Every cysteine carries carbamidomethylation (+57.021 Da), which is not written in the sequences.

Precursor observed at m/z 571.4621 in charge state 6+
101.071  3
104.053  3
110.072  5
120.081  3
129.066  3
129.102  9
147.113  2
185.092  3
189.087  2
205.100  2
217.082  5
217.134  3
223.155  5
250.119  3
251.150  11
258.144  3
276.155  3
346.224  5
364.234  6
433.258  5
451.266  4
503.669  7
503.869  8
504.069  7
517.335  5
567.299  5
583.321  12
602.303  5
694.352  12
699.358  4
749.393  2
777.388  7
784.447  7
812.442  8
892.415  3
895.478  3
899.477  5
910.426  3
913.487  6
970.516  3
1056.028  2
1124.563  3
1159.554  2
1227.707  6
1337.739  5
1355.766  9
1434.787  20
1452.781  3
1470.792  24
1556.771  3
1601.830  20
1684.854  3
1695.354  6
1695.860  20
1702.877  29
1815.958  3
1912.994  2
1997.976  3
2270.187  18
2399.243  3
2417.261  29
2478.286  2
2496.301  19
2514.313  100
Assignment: HLLSDQTDPFNRSPLTMDQIRPNTELKEK (prob. 0.99)
Mods: none
Error: +1.1 ppm
Protein match: Ubiquitin conjugation factor E4 A (UBE4A, Q14139)
Residues: 1022-1050
Order not fixed by the main ion series: H1-L2, D5-Q6, T7-D8, N11-P14, I20-E25, L26-K27
Matched peaks: y21 at 2514.313, y20 at 2417.261, y14 at 1702.877, y12 at 1470.792, y13 at 1601.830, y21-H2O at 2496.301, y19 at 2270.187, b6 at 694.352, b2 at 251.150, y1-H2O at 129.102, y11 at 1355.766, b7-H2O at 777.388, b3 at 364.234, y10 at 1227.707, H immonium at 110.072, int TD at 217.082, int PFNRS at 602.303, y4 at 517.335, y15-H2O++ at 899.477, a2 at 223.155, b3-H2O at 346.224, b4-H2O at 433.258, b4 at 451.266, int PFNRSP at 699.358, b8-H2O at 892.415, Q immonium at 101.071, y2-H2O at 258.144, b4-H2O++ at 217.134, y2 at 276.155, b8 at 910.426, y14-H2O at 1684.854, y12-H2O at 1452.781, F immonium at 120.081, y20-H2O at 2399.243, int SP at 185.092, M immonium at 104.053, y15 at 1815.958, y1 at 147.113, int TD-CO at 189.087

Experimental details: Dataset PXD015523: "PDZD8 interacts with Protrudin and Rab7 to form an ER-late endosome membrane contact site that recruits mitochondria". Organism: Homo sapiens. Recorded for this sample: strain: HCT116; material: cells; treatment: DSP crosslinking; extract: immunoprecipitation, on-bead tryptic digest. The enzyme used for digestion was trypsin. What were the spectra measured on? Q Exactive Plus. Fragment m/z values are singly charged equivalents where a charge could be assigned, and as recorded otherwise.